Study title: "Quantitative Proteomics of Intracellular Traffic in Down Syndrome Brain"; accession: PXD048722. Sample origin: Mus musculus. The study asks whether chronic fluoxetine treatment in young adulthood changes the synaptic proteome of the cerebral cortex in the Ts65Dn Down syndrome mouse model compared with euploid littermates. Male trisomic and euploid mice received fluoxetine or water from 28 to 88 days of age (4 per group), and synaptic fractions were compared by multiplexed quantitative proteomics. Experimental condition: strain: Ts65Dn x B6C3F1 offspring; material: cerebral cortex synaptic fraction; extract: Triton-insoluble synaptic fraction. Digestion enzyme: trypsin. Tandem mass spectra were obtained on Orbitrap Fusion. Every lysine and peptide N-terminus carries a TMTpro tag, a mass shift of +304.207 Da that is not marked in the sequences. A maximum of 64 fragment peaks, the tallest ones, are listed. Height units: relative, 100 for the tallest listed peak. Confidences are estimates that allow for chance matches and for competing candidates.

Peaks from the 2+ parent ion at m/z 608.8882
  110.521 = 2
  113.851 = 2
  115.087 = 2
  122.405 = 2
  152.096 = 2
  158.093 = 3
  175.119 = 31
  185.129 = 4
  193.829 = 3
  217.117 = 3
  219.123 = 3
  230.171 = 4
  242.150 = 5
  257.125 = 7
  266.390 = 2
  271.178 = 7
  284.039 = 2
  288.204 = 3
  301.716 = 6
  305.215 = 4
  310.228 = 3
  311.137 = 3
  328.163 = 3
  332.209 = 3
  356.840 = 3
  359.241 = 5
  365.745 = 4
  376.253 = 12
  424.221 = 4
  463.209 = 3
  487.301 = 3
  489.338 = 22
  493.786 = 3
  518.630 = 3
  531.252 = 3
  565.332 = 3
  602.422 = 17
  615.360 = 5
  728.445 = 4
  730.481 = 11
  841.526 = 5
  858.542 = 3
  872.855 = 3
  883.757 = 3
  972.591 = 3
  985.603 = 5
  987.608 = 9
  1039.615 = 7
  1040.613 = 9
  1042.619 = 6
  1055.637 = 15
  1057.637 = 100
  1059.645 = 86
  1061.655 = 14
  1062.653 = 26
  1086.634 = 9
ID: ALLQQALR
Certainty: 99%
Competing matches: nothing close
Modifications: only the fixed ones
Precursor mass error: -0.5 ppm
Share of listed intensity explained: 27%
Bonds covered: 7 of 7
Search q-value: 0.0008
Residues the ladder does not order: none
Peaks accounted for: y1 175.12, y2 288.20, y3 359.24, y4 487.30, y5 615.36, y6 728.45, y7 841.53, b1 376.25, b2 489.34, b3 602.42, b4 730.48, b5 858.54, y1-17 158.09, y2-17 271.18, internal QQA 328.16, intact tag 305.22